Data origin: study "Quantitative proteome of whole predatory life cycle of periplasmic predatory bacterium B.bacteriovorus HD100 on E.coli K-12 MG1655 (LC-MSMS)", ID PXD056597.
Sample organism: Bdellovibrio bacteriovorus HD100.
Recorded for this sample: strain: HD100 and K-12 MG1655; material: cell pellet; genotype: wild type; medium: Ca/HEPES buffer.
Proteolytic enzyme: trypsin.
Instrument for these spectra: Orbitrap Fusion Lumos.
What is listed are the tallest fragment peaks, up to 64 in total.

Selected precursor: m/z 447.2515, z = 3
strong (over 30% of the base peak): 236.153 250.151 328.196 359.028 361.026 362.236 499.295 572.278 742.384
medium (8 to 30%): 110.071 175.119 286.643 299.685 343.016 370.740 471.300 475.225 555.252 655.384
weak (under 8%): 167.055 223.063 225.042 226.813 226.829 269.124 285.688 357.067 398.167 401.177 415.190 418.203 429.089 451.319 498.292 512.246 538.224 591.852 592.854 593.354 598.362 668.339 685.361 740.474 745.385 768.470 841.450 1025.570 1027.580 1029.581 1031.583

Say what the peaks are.
175.119,y1
418.203,y3
475.225,y4
572.278,y5
286.643,y5++
685.361,y6
742.384,y7
841.450,y8
362.236,b1
499.295,b2
250.151,b2++
598.362,b3
299.685,b3++
655.384,b4
328.196,b4++
768.470,b5
401.177,y3-NH3
555.252,y5-NH3
668.339,y6-NH3
471.300,a2
740.474,a5
269.124,PGN internal
398.167,PGNE internal
110.071,Imm-H

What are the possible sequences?
[TMTpro]-GHVGIPGNER 0.99

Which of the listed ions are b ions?
b1, b2, b3, b4 and b5.

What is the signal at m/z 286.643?
m/z 286.643 is identified as y5++, representing the last 5 residues (PGNER), charge 2+.

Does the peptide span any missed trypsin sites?
None.